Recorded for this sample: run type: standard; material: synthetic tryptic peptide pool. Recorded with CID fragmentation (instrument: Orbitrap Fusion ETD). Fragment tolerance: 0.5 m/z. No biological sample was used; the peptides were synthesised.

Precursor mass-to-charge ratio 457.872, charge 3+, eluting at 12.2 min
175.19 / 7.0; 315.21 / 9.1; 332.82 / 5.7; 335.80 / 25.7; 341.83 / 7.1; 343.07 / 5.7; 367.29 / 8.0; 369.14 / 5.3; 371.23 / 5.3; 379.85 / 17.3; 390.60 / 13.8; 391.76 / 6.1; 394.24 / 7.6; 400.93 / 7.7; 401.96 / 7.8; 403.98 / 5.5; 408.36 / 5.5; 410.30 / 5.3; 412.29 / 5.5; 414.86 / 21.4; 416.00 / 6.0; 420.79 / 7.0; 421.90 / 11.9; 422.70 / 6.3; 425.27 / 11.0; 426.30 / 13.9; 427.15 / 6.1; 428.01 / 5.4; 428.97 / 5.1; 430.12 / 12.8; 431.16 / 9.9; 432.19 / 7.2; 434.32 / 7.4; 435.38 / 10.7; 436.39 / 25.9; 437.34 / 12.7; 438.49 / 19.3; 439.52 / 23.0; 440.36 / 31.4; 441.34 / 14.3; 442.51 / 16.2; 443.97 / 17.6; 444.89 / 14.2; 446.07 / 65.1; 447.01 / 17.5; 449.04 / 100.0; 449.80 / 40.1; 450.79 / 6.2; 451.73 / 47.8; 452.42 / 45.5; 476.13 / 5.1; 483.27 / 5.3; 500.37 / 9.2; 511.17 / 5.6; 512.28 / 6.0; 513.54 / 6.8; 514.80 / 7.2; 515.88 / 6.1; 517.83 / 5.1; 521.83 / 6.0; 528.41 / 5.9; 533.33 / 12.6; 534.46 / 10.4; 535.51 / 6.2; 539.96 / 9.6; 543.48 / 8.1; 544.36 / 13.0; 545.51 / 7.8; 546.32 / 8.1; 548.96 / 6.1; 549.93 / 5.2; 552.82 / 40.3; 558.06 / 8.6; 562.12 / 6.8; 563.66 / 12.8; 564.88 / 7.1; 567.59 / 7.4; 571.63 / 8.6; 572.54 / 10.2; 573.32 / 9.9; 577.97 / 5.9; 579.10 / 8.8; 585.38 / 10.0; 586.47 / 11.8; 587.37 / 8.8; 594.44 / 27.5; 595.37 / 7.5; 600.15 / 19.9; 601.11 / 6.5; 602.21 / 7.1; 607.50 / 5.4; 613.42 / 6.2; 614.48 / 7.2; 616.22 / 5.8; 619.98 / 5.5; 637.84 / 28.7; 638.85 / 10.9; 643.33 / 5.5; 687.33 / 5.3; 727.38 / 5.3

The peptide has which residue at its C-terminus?
R, arginine.

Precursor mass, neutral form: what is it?
The value is 1370.594 Da, the product of (m/z − 1.00728) and 3.

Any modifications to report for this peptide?
Yes. On the peptide: carbamidomethylation on C10.

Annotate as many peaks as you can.
175.19 y1, 426.30 y3, 379.85 y6 2+, 436.39 y7 2+, 500.37 y9 2+, 594.44 y11 2+, 637.84 y12 2+, 451.73 precursor-H2O 3+

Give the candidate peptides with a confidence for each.
PSTSAGLGDC[Carbamidomethyl]NHR (0.99)

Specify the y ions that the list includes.
y1, y3, y6, y7, y9, y11 and y12.

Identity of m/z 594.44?
That peak, m/z 594.44, is y11 2+: the last 11 residues (TSAGLGDCNHR), charge 2+.